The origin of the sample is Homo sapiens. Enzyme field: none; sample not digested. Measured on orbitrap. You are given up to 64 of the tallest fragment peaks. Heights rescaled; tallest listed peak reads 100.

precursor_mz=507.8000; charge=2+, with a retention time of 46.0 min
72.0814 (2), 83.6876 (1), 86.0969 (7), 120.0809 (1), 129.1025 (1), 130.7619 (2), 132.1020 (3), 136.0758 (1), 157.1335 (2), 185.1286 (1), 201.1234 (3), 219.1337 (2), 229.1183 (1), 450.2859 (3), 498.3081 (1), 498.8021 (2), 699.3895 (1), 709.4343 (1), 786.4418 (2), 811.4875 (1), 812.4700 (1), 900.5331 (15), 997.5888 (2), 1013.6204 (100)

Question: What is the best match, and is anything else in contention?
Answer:
* DIRPKVSSL, probability 99%

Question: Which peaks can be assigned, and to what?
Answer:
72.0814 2 Imm-V
83.6876 1 n/a
86.0969 7 Imm-L/I
120.0809 1 n/a
129.1025 1 n/a
130.7619 2 n/a
132.1020 3 y1+
136.0758 1 n/a
157.1335 2 n/a
185.1286 1 n/a
201.1234 3 a2+
219.1337 2 y2+
229.1183 1 b2+
450.2859 3 y8++
498.3081 1 n/a
498.8021 2 n/a
699.3895 1 n/a
709.4343 1 b6+
786.4418 2 n/a
811.4875 1 n/a
812.4700 1 n/a
900.5331 15 n/a
997.5888 2 n/a
1013.6204 100 n/a